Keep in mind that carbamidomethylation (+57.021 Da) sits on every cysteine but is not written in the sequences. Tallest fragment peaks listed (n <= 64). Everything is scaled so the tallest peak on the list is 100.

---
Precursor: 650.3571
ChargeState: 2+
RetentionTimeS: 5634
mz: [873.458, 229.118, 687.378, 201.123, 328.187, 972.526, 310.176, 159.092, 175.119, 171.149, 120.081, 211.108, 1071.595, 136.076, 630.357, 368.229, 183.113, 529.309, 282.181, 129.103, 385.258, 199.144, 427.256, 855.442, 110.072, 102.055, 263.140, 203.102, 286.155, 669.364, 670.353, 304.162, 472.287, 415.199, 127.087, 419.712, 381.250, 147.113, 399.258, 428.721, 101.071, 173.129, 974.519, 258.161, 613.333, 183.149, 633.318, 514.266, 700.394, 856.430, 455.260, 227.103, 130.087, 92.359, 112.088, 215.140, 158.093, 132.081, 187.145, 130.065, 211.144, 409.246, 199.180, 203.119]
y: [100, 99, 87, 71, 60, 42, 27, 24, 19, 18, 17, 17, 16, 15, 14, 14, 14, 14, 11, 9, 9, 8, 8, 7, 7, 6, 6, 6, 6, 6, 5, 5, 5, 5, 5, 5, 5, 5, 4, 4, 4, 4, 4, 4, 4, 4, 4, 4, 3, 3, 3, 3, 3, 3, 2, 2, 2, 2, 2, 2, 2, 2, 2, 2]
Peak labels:
175.119  y1+
385.258  y3+
472.287  y4+
529.309  y5+
630.357  y6+
687.378  y7+
873.458  y8+
972.526  y9+
1071.595  y10+
229.118  b2+
328.187  b3+
427.256  b4+
613.333  b5+
670.353  b6+
158.093  y1-NH3+
368.229  y3-NH3+
455.260  y4-NH3+
669.364  y7-H2O+
855.442  y8-H2O+
856.430  y8-NH3+
428.721  y8-NH3++
211.108  b2-H2O+
310.176  b3-H2O+
409.246  b4-H2O+
102.055  a1+
201.123  a2+
399.258  a4+
171.149  int. VV-CO
183.149  int. PL-CO
199.144  int. VV
211.144  int. PL
258.161  int. VW-CO
286.155  int. VW
112.088  Imm-R-NH3
159.092  Imm-W
Potential peptides:
1) EVVVWGTGSPLR (99%)
Molecular formula: C59H94N16O17
Calculated mass: 1298.6983 Da
Error: +1.0 ppm
Matched intensity: 82%
Stretches of unproven order: E1-V2, P10-L11

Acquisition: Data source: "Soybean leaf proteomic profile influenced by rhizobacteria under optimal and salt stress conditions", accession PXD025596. Source organism: Glycine max. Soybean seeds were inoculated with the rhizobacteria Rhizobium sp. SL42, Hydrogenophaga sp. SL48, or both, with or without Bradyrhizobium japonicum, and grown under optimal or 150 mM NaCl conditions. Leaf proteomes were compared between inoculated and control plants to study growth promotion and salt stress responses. Experimental condition: material: leaf; setting: growth chamber, vermiculite; time: 28 days after planting. Proteolytic enzyme: trypsin. Data were collected on Q Exactive HF.